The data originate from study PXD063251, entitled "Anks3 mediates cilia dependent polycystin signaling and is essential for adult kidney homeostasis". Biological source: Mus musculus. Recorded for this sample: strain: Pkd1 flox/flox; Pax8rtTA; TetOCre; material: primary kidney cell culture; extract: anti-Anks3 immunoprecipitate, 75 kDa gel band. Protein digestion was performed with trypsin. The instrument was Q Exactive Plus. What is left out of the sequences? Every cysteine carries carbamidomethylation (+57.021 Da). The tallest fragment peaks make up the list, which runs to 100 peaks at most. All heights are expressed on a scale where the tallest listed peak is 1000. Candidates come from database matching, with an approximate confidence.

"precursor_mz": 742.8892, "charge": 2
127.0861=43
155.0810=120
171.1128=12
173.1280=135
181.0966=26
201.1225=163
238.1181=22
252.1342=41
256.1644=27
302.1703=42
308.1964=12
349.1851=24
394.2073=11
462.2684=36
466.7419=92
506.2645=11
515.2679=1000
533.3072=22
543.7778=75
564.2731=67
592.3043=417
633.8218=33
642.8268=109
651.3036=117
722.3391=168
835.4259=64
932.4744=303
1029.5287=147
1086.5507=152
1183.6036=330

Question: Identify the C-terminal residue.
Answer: R (arginine).

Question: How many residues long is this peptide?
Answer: Its length is 16 residues.

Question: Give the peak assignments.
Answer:
- y_6, 564.2731
- y_7, 651.3036
- y_8, 722.3391
- y_9, 835.4259
- y_10, 932.4744
- y_10^2, 466.7419
- y_11, 1029.5287
- y_11^2, 515.2679
- y_12, 1086.5507
- y_12^2, 543.7778
- y_13, 1183.6036
- y_13^2, 592.3043
- y_14^2, 642.8268
- b_2, 201.1225
- b_3, 302.1703
- y_11-H2O^2, 506.2645
- y_14-H2O^2, 633.8218
- a_2, 173.1280
- internal PG-CO, 127.0861
- internal PG, 155.0810
- internal PGP, 252.1342
- internal PPI, 308.1964
- internal PGPP, 349.1851
- internal PGPPI, 462.2684
- internal PGPPIA, 533.3072

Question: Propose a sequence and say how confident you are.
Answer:
#1 SLTPGPPIASGSTGSR: near certain